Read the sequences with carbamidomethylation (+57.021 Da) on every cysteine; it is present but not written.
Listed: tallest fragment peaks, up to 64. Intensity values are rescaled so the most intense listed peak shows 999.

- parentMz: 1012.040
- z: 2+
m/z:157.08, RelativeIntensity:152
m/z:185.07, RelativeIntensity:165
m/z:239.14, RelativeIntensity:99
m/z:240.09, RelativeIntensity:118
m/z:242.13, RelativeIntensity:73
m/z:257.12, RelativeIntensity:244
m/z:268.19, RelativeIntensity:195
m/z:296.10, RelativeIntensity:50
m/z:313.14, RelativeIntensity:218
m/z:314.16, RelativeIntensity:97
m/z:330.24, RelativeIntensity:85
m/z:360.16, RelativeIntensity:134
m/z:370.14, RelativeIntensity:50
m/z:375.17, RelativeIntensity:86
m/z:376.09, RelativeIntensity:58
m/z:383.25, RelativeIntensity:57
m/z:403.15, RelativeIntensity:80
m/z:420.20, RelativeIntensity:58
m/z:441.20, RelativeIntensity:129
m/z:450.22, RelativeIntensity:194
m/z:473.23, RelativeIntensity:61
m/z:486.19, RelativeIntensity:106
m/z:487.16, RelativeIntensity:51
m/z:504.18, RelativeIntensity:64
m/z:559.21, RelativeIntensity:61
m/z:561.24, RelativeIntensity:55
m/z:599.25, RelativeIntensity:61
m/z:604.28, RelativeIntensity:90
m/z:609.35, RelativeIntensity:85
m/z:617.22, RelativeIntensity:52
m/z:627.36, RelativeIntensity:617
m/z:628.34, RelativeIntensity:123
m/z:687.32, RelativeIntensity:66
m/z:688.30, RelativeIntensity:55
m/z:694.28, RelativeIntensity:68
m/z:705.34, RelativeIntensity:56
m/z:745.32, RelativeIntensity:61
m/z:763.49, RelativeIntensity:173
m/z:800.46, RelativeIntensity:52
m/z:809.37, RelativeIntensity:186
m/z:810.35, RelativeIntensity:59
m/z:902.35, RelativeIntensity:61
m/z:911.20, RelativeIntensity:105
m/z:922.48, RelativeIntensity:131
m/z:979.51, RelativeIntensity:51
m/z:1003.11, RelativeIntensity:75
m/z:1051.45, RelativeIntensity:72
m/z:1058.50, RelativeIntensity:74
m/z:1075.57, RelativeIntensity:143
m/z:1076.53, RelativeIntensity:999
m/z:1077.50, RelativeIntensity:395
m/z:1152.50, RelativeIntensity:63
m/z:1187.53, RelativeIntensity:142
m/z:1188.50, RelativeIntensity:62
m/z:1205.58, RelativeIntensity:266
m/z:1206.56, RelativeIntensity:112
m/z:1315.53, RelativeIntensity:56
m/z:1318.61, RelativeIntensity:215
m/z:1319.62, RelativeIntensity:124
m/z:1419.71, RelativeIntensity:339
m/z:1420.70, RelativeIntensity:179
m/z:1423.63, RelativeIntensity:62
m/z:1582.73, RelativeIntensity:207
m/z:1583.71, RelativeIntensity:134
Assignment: ALQQYTLEPSEK(+8)PFDLK(+8) - confident, 99%
Matched intensity: 65% | Backbone bonds with an ion: 12 of 16 | From protein: Coatomer subunit gamma-1 (COPG1, Q9Y678) | Residues: 561-577 | Species: Homo sapiens
Ion assignments:
268.19: y2
383.25: y3
627.36: y5
763.49: y6
979.51: y8
1076.53: y9
1205.58: y10
1318.61: y11
1419.71: y12
1582.73: y13
185.07: b2
313.14: b3
441.20: b4
604.28: b5
705.34: b6
609.35: y5-H2O
745.32: y6-H2O
1058.50: y9-H2O
1187.53: y10-H2O
296.10: b3-NH3
687.32: b6-H2O
800.46: b7-H2O
157.08: a2
1003.11: precursor-H2O(2+)
628.34: y5 iso1
1077.50: y9 iso1
1206.56: y10 iso1
1319.62: y11 iso1
1420.70: y12 iso1
1583.71: y13 iso1

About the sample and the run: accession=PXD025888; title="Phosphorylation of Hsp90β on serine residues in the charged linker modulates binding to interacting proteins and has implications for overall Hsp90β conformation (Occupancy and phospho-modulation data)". Organism: Homo sapiens. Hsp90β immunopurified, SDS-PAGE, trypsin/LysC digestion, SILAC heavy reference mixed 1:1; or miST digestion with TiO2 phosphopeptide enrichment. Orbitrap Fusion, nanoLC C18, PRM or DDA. Mass spectrometer used: Orbitrap Fusion. Expect fragment mass errors of up to 0.5 m/z.